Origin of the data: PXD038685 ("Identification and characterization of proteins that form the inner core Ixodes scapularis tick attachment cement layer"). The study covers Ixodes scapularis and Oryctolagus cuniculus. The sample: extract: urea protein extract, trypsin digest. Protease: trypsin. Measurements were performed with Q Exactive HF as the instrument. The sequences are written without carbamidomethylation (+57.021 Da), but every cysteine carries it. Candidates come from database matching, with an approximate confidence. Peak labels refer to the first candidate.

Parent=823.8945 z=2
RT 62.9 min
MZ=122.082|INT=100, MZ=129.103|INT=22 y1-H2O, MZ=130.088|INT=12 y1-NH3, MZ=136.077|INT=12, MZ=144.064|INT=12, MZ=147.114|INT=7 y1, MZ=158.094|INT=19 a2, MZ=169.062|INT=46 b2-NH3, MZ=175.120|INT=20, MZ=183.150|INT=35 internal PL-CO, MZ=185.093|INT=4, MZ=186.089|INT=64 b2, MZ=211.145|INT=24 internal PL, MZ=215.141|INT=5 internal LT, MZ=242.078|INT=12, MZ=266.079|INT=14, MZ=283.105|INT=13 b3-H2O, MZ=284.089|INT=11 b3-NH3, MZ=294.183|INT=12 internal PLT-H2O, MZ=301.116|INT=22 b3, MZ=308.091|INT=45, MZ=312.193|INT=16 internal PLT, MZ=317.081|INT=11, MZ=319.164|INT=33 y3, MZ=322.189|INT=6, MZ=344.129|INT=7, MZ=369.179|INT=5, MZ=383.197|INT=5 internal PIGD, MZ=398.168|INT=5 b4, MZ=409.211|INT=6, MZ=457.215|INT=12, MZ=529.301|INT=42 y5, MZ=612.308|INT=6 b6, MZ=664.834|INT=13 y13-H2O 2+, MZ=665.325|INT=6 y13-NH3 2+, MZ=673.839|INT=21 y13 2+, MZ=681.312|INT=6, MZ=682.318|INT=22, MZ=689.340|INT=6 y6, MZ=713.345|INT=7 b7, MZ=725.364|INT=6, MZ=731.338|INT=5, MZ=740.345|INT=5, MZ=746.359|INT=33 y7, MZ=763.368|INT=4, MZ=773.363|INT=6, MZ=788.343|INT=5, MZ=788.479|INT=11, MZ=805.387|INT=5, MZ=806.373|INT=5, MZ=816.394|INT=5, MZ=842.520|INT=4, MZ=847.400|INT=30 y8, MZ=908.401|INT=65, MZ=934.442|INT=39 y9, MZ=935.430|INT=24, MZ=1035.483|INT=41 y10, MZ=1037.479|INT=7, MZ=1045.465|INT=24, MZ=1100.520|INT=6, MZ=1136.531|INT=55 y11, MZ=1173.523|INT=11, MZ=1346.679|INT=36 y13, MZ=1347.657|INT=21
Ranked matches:
1) NADPLTTSTGCPIGDK | near certain
PTMs: only the fixed ones | Molecular formula: C67H111N19O27S | Precursor mass error: +7.7 ppm | Matched intensity: 57% | Cleavages seen: 12 of 15 | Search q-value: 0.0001 | Source protein: Catalase (A0A4D5RXB2) | Position in protein: 1-16 | Protein's organism: Ixodes scapularis | Observed mass: 1645.774 Da
Likely co-fragmented peptide: EMTIQHPESCYRP, charge 2, m/z 824.37; its peaks: 740.35 b6, 908.40 y7, 1045.47 y8, 1173.52 y9